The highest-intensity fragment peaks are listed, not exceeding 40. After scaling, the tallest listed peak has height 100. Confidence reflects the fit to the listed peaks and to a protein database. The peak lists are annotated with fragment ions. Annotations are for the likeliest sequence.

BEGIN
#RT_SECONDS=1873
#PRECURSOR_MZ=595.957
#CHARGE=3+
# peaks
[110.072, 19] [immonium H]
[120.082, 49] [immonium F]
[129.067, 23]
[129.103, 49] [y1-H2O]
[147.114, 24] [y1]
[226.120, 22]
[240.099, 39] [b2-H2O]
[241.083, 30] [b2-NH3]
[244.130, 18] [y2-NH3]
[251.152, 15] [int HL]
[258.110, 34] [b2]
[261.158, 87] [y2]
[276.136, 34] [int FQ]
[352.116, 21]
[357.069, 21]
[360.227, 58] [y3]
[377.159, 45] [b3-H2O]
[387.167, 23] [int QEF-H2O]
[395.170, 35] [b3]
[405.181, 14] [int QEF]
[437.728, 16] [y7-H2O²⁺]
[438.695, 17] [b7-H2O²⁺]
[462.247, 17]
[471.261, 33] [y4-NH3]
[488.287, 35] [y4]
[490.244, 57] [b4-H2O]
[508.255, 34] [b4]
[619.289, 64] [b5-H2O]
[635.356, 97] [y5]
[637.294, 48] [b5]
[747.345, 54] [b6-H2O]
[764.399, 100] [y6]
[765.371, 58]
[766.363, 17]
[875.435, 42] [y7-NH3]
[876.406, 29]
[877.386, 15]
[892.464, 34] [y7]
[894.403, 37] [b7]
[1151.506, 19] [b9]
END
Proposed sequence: EQHLEQEQEFQVNK, 99%
Modified residues: none
Share of listed intensity explained: 85%
Bonds covered: 11 of 13
Organism: Homo sapiens
Measured neutral mass: 1784.849 Da
Residues the ladder does not order: E1-Q2, Q6-E7

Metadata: The sample comes from Homo sapiens. Fragmentation: HCD.